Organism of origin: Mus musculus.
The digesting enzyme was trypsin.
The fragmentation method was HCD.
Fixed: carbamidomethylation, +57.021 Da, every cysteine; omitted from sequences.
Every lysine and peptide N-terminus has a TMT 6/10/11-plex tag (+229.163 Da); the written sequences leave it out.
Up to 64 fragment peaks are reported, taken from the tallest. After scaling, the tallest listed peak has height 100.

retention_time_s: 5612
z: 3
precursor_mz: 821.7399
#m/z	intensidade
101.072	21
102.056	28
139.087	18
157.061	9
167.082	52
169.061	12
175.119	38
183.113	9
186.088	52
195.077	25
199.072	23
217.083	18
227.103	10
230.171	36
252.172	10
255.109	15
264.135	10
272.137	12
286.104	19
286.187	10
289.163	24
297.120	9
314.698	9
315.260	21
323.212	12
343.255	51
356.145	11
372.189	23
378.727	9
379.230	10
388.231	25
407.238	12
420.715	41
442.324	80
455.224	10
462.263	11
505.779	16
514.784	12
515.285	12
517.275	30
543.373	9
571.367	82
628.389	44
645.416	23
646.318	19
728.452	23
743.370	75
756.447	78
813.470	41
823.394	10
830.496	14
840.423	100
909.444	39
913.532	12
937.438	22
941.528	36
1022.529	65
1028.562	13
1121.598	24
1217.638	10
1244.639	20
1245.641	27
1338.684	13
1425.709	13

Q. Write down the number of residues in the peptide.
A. Residues: 20.

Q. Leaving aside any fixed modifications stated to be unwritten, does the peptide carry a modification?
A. Yes (phosphorylation on S13).

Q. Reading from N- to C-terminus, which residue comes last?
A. R, that is, arginine.

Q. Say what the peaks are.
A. y1 = 175.12 | y2 = 289.16 | y3 = 388.23 | y4 = 517.28 | y5 = 646.32 | y6 = 743.37 | y6++ = 372.19 | y7 = 840.42 | y7++ = 420.72 | b1 = 343.26 | b2 = 442.32 | b3 = 571.37 | b4 = 628.39 | b5 = 756.45 | b6 = 813.47 | b7 = 941.53 | b8 = 1028.56 | b10 = 1244.64 | y2-NH3 = 272.14 | y7-NH3 = 823.39 | y8-H3PO4 = 909.44 | y8-H3PO4++ = 455.22 | y9-H3PO4 = 1022.53 | y10-H3PO4 = 1121.60 | a1 = 315.26 | a3 = 543.37 | a5 = 728.45 | a7 = 913.53 | internal GQ = 186.09 | internal SE-H2O = 199.07 | internal SE = 217.08 | internal PE = 227.10 | internal PEE = 356.15 | immonium Q = 101.07 | immonium E = 102.06 | intact tag = 230.17 | b10 isotope = 1245.64

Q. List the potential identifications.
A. IVEGQGQSSEVIS[+79.9663]PPEEVNR (confidence 99%)